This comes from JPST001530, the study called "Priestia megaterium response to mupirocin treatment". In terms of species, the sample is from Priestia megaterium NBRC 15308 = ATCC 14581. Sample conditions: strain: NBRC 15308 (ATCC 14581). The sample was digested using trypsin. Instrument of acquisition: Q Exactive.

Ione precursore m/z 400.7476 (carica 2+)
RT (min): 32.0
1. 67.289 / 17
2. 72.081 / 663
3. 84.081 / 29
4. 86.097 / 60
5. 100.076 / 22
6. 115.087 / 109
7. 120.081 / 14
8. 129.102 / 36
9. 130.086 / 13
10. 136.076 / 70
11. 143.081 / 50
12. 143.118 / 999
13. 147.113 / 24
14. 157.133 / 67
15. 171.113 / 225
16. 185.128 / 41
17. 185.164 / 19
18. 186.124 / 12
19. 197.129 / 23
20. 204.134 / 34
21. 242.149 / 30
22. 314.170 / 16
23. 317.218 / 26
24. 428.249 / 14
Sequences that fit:
1. AVAIELGK: 0.99
PTMs: none | Chemical formula: C36H65N9O11 | Precursor error: +0.4 ppm | Protein match: 3-oxoacyl-[acyl-carrier-protein] reductase (fabG, A0A0B6AA62) | Neutral mass: 799.481 Da
Annotation:
ion	m/z
a2	143.12
imm. V	72.08
b2	171.11
internal-AI-CO	157.13
imm. L/I	86.10
internal-AI	185.13
y1-H2O	129.10
y2	204.13
b3	242.15
imm. K-NH3	84.08
y3	317.22
y1	147.11
internal-AIE	314.17
y4-H2O	428.25
y1-NH3	130.09
y2-H2O	186.12